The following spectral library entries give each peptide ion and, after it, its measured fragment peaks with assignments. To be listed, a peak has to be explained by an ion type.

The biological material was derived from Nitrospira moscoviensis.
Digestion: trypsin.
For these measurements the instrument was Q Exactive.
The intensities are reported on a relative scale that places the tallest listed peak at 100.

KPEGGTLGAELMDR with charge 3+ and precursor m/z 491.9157
102.055	16	imm. E
104.053	9	imm. M
112.087	8	imm. R-NH3
157.108	6	y1-H2O
158.092	15	y1-NH3
169.097	7	b3-H2O²⁺
175.118	100	y1
273.118	6	y2-NH3
290.144	9	y2
421.185	32	y3
534.269	34	y4
552.278	8	b6-H2O
570.282	20	b6
663.303	20	y5
740.385	13	b8
791.362	15	y7
Conf.: confident

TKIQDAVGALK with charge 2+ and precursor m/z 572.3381
84.044	8	imm. Q-NH3
84.081	25	imm. K-NH3
86.097	76	imm. L/I
101.071	2	imm. Q
129.102	100	y1-H2O
130.086	9	y1-NH3
147.112	17	y1
212.139	6	b2-H2O
228.134	5	int AVG
230.149	23	b2
242.149	2	int GAL
244.165	4	y5²⁺
260.195	6	y2
299.172	2	int AVGA
315.128	2	int QDA
325.222	5	b3-H2O
331.234	4	y3
343.161	4	int DAVG
343.231	10	b3
357.173	2	int IQD
388.253	10	y4
414.196	4	int QDAV
428.213	3	int IQDA
487.321	5	y5
558.355	7	y6
673.387	7	y7
784.407	6	y8-NH3
801.436	8	y8
884.467	3	b9
914.526	15	y9
Conf.: confident

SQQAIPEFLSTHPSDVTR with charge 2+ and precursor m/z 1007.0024
200.101	17	int QA
216.097	27	b2
227.102	5	int PE
313.185	13	int QAI
327.128	9	b3-NH3
344.154	28	b3
374.169	6	int PEF
375.233	14	y3
397.182	13	b4-H2O
398.168	18	b4-NH3
415.191	68	b4
528.278	7	b5
674.343	23	y6
734.363	7	y13-H2O²⁺
743.357	9	y13²⁺
811.399	9	y7
999.482	14	y9
1259.646	7	y11
1260.639	9	y11 isotope
1468.701	10	y13-NH3
1485.725	100	y13
Conf.: confident

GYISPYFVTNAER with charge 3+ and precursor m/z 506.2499
112.087	4	imm. R-NH3
120.080	73	imm. F
136.075	100	imm. Y
157.096	15	int SP-CO
158.091	8	y1-NH3
173.128	6	int IS-CO
175.118	43	y1
185.091	9	int SP
193.096	85	a2
201.122	12	int IS
216.096	8	int TN
219.148	6	int FV-CO
221.091	18	b2
233.127	34	int PY-CO
247.143	3	int FV
261.121	25	int PY
283.142	6	int YF-CO
287.134	9	y2-NH3
304.159	4	y2
311.137	7	int YF
330.143	6	int SPY-H2O
334.174	4	b3
348.153	11	int SPY
358.170	5	y3-NH3
375.197	14	y3
408.188	13	int PYF
421.204	6	b4
472.211	8	y4-NH3
489.238	29	y4
495.218	3	int SPYF
572.271	3	y5-H2O
573.257	5	y5-NH3
590.286	80	y5
608.306	2	int PYFVT
671.344	4	y6-H2O
672.327	4	y6-NH3
681.317	5	b6
689.352	33	y6
818.408	4	y7-H2O
819.390	4	y7-NH3
836.418	31	y7
999.480	11	y8
Conf.: confident